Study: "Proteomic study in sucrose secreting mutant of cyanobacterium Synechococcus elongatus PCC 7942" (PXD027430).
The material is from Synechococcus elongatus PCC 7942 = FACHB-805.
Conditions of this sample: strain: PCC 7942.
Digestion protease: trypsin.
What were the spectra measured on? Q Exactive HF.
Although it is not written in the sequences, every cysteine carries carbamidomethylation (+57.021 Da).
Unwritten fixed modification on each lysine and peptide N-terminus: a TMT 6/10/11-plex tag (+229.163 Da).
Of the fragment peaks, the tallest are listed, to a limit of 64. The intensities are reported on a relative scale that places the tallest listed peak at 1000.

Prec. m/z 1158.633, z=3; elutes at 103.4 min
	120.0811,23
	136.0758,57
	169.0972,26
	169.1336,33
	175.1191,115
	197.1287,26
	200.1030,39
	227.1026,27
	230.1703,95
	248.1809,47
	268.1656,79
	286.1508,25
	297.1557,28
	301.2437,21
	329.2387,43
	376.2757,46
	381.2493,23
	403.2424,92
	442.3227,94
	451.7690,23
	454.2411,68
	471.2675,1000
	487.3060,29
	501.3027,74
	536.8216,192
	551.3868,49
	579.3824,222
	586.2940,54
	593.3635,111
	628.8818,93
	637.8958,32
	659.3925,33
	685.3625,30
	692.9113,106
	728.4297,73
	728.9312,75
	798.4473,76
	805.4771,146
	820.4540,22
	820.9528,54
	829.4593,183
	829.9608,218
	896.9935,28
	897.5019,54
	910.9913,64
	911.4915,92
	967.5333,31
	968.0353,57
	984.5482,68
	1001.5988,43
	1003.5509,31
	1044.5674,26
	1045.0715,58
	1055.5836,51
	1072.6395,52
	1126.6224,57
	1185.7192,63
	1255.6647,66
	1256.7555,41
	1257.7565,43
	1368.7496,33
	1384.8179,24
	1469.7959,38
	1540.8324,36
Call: VLHPEPVAIAQASDYLATLEAASVLVDPAQR
Reliability: confident
Molecular formula: C153[13C]4H254N39[15N]O48
Bond coverage: 25 of 30
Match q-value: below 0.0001
Observed mass: 3472.877 Da
Fragment annotation:
- y4, 471.2675
- b3, 579.3824
- b14^2+ M+1, 829.9608
- b8^2+, 536.8216
- b14^2+, 829.4593
- b5, 805.4771
- y1, 175.1191
- b9^2+, 593.3635
- b11^2+, 692.9113
- intact tag, 230.1703
- b2, 442.3227
- b10^2+, 628.8818
- b15^2+ M+1, 911.4915
- b5^2+, 403.2424
- int PVA, 268.1656
- y7, 798.4473
- b12^2+ M+1, 728.9312
- b7^2+, 501.3027
- b12^2+, 728.4297
- y9, 984.5482
- y4-17, 454.2411
- y12, 1255.6647
- b15^2+, 910.9913
- b9, 1185.7192
- b18-17^2+, 1045.0715
- y11, 1126.6224
- b16^2+ M+1, 968.0353
- imm(Y), 136.0758
- y5, 586.2940
- b14-17^2+, 820.9528
- b8, 1072.6395
- y10, 1055.5836
- a3, 551.3868
- b7, 1001.5988
- b10 M+1, 1257.7565
- b1, 329.2387
- b10, 1256.7555
- int AQ, 200.1030
- y14, 1469.7959
- y15, 1540.8324
- int PV-28, 169.1336
- y13, 1368.7496
- b16^2+, 967.5333
- y6, 685.3625
- int PAQ, 297.1557
- int PE, 227.1026
- int PV, 197.1287
- b18-18^2+, 1044.5674
- int PA, 169.0972
- y2-17, 286.1508
- b11, 1384.8179
- b6^2+, 451.7690
- int PVAI, 381.2493
- b14-18^2+, 820.4540
- a1, 301.2437